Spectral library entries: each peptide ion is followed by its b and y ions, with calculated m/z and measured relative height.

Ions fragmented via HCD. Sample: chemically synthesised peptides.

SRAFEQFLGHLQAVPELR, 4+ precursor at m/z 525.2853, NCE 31
175.119 50 y1
244.140 30 b2
257.653 180 y4^2
288.203 220 y2
296.148 40 b5^2
315.178 30 b3
360.177 30 b6^2
417.246 70 y3
433.711 20 b7^2
462.246 160 b4
514.298 999 y4
531.806 50 y9^2
560.317 90 y10^2
587.294 140 b10^2
591.289 210 b5
613.367 50 y5
616.859 130 y11^2
643.836 120 b11^2
684.404 80 y6
690.393 140 y12^2
707.865 350 b12^2
719.347 170 b6
743.383 320 b13^2
754.423 10 y13^2
812.462 100 y7
866.416 50 b7
925.547 70 y8
979.500 20 b8
1036.521 30 b9
1173.580 10 b10

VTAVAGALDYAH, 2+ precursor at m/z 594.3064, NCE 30
156.077 301 y1
201.123 337 b2
227.114 217 y2
272.160 457 b3
371.229 193 b4
390.177 217 y3
409.196 24 y8^2
442.266 72 b5
458.730 36 y9^2
499.287 24 b6
505.204 180 y4
570.325 36 b7
618.288 193 y5
689.325 132 y6
746.347 759 y7
817.384 999 y8
916.452 229 y9
987.489 301 y10
1088.537 60 y11

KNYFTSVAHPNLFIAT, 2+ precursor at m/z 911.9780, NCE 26
191.103 20 y2
243.145 40 b2
304.187 10 y3
406.208 40 b3
451.255 20 y4
553.277 40 b4
630.312 70 b11^2
654.325 30 b5
686.854 230 b12^2
741.357 20 b6
760.388 589 b13^2
775.435 130 y7
816.930 669 b14^2
840.425 40 b7
852.449 509 b15^2
912.494 999 y8
983.531 40 y9
1048.521 180 b9
1082.599 10 y10
1169.631 30 y11
1270.679 30 y12

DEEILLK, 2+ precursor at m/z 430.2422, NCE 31
147.113 819 y1
243.686 10 y4^2
245.077 769 b2
260.197 999 y2
373.281 679 y3
374.119 380 b3
486.365 480 y4
487.203 100 b4
600.288 10 b5
615.408 809 y5
744.450 60 y6

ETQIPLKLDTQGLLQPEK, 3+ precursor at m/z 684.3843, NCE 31
147.113 100 y1
231.098 30 b2
276.155 40 y2
359.156 280 b3
373.208 739 y3
472.240 60 b4
501.267 90 y4
569.293 10 b5
614.351 150 y5
662.859 10 b12^2
685.388 220 y12^2
727.435 40 y6
741.930 70 y13^2
784.456 350 y7
790.456 999 y14^2
846.998 160 y15^2
911.028 40 y16^2
912.515 70 y8
1013.563 100 y9
1038.583 10 b9
1128.589 140 y10
1241.674 140 y11
1369.769 40 y12